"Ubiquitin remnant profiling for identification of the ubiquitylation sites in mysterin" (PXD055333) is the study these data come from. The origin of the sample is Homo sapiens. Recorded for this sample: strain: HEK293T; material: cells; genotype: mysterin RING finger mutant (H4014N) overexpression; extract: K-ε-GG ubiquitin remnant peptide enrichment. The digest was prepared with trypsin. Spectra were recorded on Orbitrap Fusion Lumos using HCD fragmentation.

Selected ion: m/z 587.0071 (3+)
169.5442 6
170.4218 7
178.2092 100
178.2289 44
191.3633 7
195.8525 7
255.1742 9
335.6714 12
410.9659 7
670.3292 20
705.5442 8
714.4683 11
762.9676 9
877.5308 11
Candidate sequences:
#1 RIAFILYLVPPWDR | toss-up, 60%
#2 something else | toss-up, 40%
Measured neutral mass: 1757.999 Da
Annotation: 335.6714 [y5^2] | 670.3292 [y5] | 714.4683 [b6] | 877.5308 [b7]